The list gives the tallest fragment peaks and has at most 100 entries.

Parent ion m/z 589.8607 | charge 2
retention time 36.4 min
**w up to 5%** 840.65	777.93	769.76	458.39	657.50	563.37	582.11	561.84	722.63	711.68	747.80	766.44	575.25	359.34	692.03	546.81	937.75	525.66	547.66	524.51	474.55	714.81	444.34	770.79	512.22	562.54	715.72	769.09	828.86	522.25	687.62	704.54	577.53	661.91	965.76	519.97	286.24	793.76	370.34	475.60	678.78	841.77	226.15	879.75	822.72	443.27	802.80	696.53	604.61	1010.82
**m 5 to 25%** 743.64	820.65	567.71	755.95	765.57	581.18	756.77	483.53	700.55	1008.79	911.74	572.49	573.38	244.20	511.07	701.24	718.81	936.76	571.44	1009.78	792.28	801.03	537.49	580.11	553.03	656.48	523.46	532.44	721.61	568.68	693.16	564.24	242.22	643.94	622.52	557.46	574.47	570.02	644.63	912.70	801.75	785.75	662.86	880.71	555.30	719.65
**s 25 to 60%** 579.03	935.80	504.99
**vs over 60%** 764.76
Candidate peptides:
1) [+57.0215]-LPAAIVVVDPK | probable, 90%
Modifications: carbamidomethylation on the N-terminus
Molecular formula: C55H95N13O15
Monoisotopic mass: 1177.7071 Da
Mass error: -0.2 ppm
Matched intensity: 27%
Backbone bonds with an ion: 8 of 10
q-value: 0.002
Source protein: Small ribosomal subunit protein uS2 (rpsB, A0AAE2JTD0)
Neutral mass: 1177.707 Da
Fragment annotation: 244.20 = y2; 359.34 = y3; 458.39 = y4; 504.99 = y10 2+; 523.46 = b5; 524.51 = b5 13C; 557.46 = y5; 581.18 = precursor-H2O 2+; 604.61 = b6-H2O; 622.52 = b6; 656.48 = y6; 657.50 = y6 13C; 721.61 = b7; 722.63 = b7 13C; 820.65 = b8; 822.72 = y8-H2O; 840.65 = y8; 841.77 = y8 13C; 911.74 = y9; 912.70 = y9 13C; 935.80 = b9; 936.76 = b9 13C; 1008.79 = y10; 1009.78 = y10 13C

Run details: The study covers Mycoplasmoides genitalium G37 and Mycoplasma mycoides subsp. capri str. GM12. The sample: strain: JCVI-Syn3A; material: membrane-enriched cell fraction; genotype: synthetic minimal genome; medium: SP4 medium with 3 mg/mL maltose; time: stationary phase; extract: trypsin/Lys-C digest, C18 cleanup. Proteolysis was carried out with trypsin. Instrument = LTQ Orbitrap Velos Pro. Expect fragment mass errors of up to 0.5 m/z.